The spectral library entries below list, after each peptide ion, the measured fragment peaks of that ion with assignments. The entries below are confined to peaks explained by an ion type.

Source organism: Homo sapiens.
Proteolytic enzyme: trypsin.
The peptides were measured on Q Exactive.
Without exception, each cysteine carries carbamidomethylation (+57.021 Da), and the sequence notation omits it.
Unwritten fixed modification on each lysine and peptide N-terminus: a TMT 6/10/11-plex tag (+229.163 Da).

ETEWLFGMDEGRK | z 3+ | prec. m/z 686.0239
```
- (102.055 128) Imm-E
- (120.081 368) Imm-F
- (159.091 194) Imm-W
- (230.170 999) intact tag
- (295.201 182) y3++
- (359.212 166) b1
- (376.276 473) y1
- (572.373 182) y3-NH3
- (589.303 308) b3
- (701.417 118) y4-NH3
- (718.441 162) y4
- (734.380 182) y10++
- (775.383 239) b4
- (888.463 143) b5
- (1021.529 185) y7
```
Confidence in the match: 99%

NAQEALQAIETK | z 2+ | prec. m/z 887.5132
```
- (101.071 32) Imm-Q
- (200.103 78) int AQ
- (230.170 999) intact tag
- (242.150 54) int LQ
- (258.109 35) int QE
- (313.187 100) int ALQ
- (316.218 155) a1
- (329.146 64) int AQE
- (344.213 553) b1
- (376.276 327) y1
- (384.224 44) int ALQA
- (387.255 220) a2
- (400.183 33) int AQEA
- (415.250 389) b2
- (477.324 389) y2
- (515.314 163) a3
- (543.309 469) b3
- (588.355 49) y3-H2O
- (606.366 305) y3
- (644.356 242) a4
- (655.324 63) b4-NH3
- (672.352 758) b4
- (715.394 154) a5
- (719.450 200) y4
- (726.363 66) b5-NH3
- (743.389 817) b5
- (790.487 209) y5
- (828.477 102) a6
- (839.448 48) b6-NH3
- (856.473 429) b6
- (878.995 76) precursor-NH3++
- (900.531 35) y6-H2O
- (918.545 162) y6
- (956.536 83) a7
- (967.507 53) b7-NH3
- (984.532 523) b7
- (1031.630 123) y7
- (1038.542 45) b8-NH3
- (1055.567 309) b8
- (1102.667 92) y8
- (1151.628 35) b9-NH3
- (1168.651 118) b9
- (1231.707 46) y9
- (1297.696 60) b10
- (1359.763 32) y10
```
Confidence in the match: 99%